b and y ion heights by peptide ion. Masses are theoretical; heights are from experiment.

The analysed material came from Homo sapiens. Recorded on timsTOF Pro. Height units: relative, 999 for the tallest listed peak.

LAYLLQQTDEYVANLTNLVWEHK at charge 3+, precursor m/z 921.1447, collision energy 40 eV
```
peak 284.172 139 <y2>
peak 348.192 970 <b3>
peak 413.214 139 <y3>
peak 461.276 999 <b4>
peak 463.248 83 <y7(2+)>
peak 513.772 190 <y8(2+)>
peak 570.314 250 <y9(2+)>
peak 574.360 410 <b5>
peak 599.294 458 <y4>
peak 627.336 234 <y10(2+)>
peak 662.854 331 <y11(2+)>
peak 698.362 432 <y5>
peak 702.419 315 <b6>
peak 712.388 125 <y12(2+)>
peak 793.920 141 <y13(2+)>
peak 811.446 233 <y6>
peak 830.477 130 <b7>
peak 858.441 125 <y14(2+)>
peak 915.955 153 <y15(2+)>
peak 925.489 175 <y7>
peak 931.525 52 <b8>
peak 966.479 248 <y16(2+)>
peak 1026.537 313 <y8>
peak 1030.508 72 <y17(2+)>
peak 1046.552 60 <b9>
peak 1094.537 190 <y18(2+)>
peak 1139.621 133 <y9>
peak 1151.079 270 <y19(2+)>
peak 1175.594 238 <b10>
peak 1207.621 190 <y20(2+)>
peak 1253.664 118 <y10>
peak 1289.153 92 <y21(2+)>
peak 1308.161 35 <b22(2+)>
peak 1324.671 58 <y22(2+)>
peak 1324.701 51 <y11>
peak 1338.658 90 <b11>
peak 1423.769 25 <y12>
peak 1437.726 66 <b12>
peak 1508.763 84 <b13>
peak 1586.833 15 <y13>
```

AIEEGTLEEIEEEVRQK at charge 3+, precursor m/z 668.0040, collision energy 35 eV
```
peak 314.171 348 <b3>
peak 530.341 370 <y4>
peak 644.823 497 <y10(2+)>
peak 659.383 486 <y5>
peak 701.365 552 <y11(2+)>
peak 751.888 828 <y12(2+)>
peak 780.399 386 <y13(2+)>
peak 788.426 999 <y6>
peak 844.921 679 <y14(2+)>
peak 909.442 795 <y15(2+)>
peak 917.469 127 <y7>
peak 1030.553 221 <y8>
peak 1159.595 353 <y9>
peak 1288.638 541 <y10>
peak 1559.791 315 <y13>
```

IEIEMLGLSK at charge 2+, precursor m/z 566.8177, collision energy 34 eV
```
peak 234.145 999 <y2>
peak 243.134 502 <b2>
peak 404.250 314 <y4>
peak 517.334 588 <y5>
peak 648.375 360 <y6>
peak 729.385 314 <b6>
peak 777.417 491 <y7>
peak 786.407 365 <b7>
peak 890.502 411 <y8>
peak 1019.544 177 <y9>
```

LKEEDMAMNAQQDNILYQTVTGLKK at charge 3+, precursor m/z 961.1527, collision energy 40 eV
```
peak 275.208 362 <y2>
peak 645.429 362 <y6>
peak 746.339 275 <b6>
peak 809.845 999 <b14(2+)>
peak 817.376 708 <b7>
peak 866.387 976 <b15(2+)>
peak 874.536 606 <y8>
peak 910.499 881 <y16(2+)>
peak 1037.599 142 <y9>
peak 1150.683 79 <y10>
peak 1320.636 810 <y23(2+)>
```

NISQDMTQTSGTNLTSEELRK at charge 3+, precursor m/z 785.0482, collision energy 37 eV
```
peak 228.134 583 <b2>
peak 545.299 422 <y9(2+)>
peak 558.252 547 <b5>
peak 624.333 619 <y11(2+)>
peak 674.383 701 <y5>
peak 689.292 589 <b6>
peak 718.373 458 <y13(2+)>
peak 761.415 345 <y6>
peak 782.402 559 <y14(2+)>
peak 832.926 755 <y15(2+)>
peak 862.463 274 <y7>
peak 898.446 518 <y16(2+)>
peak 955.960 755 <y17(2+)>
peak 975.547 291 <y8>
peak 1019.989 999 <y18(2+)>
peak 1063.505 738 <y19(2+)>
peak 1089.590 268 <y9>
peak 1106.478 422 <b10>
peak 1247.659 232 <y11>
peak 1334.691 208 <y12>
```

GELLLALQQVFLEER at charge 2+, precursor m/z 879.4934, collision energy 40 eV
```
peak 304.162 786 <y2>
peak 413.239 639 <b4>
peak 433.204 909 <y3>
peak 526.324 999 <b5>
peak 597.361 590 <b6>
peak 693.357 262 <y5>
peak 710.445 786 <b7>
peak 792.425 598 <y6>
peak 920.484 74 <y7>
peak 966.562 557 <b9>
peak 1048.542 876 <y8>
peak 1161.626 385 <y9>
peak 1232.663 631 <y10>
peak 1345.747 573 <y11>
```

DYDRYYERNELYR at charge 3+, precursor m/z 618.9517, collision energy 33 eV
```
peak 394.124 999 <b3>
peak 425.730 543 <y6(2+)>
peak 451.266 255 <y3>
peak 571.783 758 <y8(2+)>
peak 581.252 362 <b8(2+)>
peak 653.315 758 <y9(2+)>
peak 694.352 751 <y5>
peak 759.336 597 <b11(2+)>
peak 840.868 557 <b12(2+)>
peak 1005.395 268 <b7>
```

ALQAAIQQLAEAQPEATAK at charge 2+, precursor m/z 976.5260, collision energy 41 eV
```
peak 313.187 470 <b3>
peak 319.198 731 <y3>
peak 384.224 514 <b4>
peak 455.261 840 <b5>
peak 568.345 999 <b6>
peak 616.330 594 <y6>
peak 696.404 434 <b7>
peak 744.389 333 <y7>
peak 815.426 550 <y8>
peak 824.462 65 <b8>
peak 937.547 442 <b9>
peak 944.468 297 <y9>
peak 1008.584 442 <b10>
peak 1015.505 224 <y10>
peak 1128.589 405 <y11>
peak 1208.663 391 <b12>
peak 1256.648 174 <y12>
peak 1336.722 246 <b13>
peak 1384.707 166 <y13>
peak 1562.817 65 <b15>
```

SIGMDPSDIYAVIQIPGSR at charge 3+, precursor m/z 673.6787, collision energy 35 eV
```
peak 329.188 856 <y6(2+)>
peak 416.225 763 <y4>
peak 504.212 185 <b5>
peak 529.309 778 <y5>
peak 552.314 885 <y10(2+)>
peak 657.368 564 <y6>
peak 758.412 585 <y14(2+)>
peak 770.452 471 <y7>
peak 803.324 999 <b8>
peak 869.520 250 <y8>
peak 916.408 250 <b9>
peak 940.557 485 <y9>
peak 1079.471 257 <b10>
peak 1103.621 720 <y10>
peak 1150.509 485 <b11>
peak 1418.764 136 <y13>
```